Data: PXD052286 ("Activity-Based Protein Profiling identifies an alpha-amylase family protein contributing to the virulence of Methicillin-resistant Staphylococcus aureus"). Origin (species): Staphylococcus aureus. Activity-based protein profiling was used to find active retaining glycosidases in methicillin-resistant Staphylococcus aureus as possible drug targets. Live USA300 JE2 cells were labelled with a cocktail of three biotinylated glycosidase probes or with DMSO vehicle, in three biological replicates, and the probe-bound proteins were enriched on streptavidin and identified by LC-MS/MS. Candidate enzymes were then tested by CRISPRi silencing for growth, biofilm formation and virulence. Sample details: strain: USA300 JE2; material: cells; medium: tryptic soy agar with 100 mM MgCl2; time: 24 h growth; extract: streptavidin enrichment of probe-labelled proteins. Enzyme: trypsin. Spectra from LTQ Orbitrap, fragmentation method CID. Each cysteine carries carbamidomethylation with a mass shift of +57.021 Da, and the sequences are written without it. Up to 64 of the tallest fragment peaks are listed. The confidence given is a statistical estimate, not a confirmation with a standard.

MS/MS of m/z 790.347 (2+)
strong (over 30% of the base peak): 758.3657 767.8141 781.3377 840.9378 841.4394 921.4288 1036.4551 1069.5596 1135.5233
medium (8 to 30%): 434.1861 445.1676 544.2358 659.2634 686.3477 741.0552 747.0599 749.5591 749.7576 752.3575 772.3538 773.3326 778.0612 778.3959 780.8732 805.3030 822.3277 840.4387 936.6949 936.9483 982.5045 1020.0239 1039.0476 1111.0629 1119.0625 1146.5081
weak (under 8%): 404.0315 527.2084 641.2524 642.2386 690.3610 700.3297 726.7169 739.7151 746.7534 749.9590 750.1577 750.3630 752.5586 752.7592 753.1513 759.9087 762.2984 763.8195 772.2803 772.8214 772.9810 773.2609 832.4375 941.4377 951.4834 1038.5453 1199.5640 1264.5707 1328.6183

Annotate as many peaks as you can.
434.1861 y3
758.3657 y6
921.4288 y7
1036.4551 y8
1135.5233 y9
1264.5707 y10
445.1676 b4
544.2358 b5
659.2634 b6
822.3277 b7
1146.5081 b10
527.2084 b5-NH3
641.2524 b6-H2O
642.2386 b6-NH3
805.3030 b7-NH3
781.3377 prec-H2O++

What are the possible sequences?
SNNEVDYPNLMFH
Match probability: 0.99
Runners-up: -

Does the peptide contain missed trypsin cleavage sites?
None.

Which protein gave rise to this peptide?
Oxygen-dependent choline dehydrogenase (betA, P60336), residues 353 to 365.